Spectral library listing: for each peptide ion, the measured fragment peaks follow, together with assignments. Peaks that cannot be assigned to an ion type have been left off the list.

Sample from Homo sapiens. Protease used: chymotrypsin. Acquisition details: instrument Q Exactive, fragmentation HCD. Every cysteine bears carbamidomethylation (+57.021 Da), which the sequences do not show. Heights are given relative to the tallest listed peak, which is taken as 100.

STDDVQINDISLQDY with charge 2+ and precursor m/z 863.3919
136.076/42 Imm-Y; 173.129/31 int IS-CO; 182.081/100 y1; 189.086/18 b2
201.123/51 int IS; 228.134/24 int VQ; 230.077/13 int ND; 242.150/50 int QI
244.093/67 int QD; 279.098/17 y2-H2O; 297.108/72 y2; 329.181/34 int SLQ
330.128/12 int DDV; 343.161/63 int DVQ; 357.176/26 int LQD; 401.129/15 b4-H2O
407.155/62 y3-H2O; 408.143/16 y3-NH3; 419.140/51 b4; 425.166/63 y3
430.193/16 int NDIS; 444.208/34 int SLQD; 471.219/30 int QIND; 490.213/29 a5
500.197/32 b5-H2O; 518.209/53 b5; 538.250/11 y4; 628.255/23 b6-H2O
646.266/40 b6; 741.343/21 b7-H2O; 759.349/48 b7; 988.420/18 b9
P(correct): 99%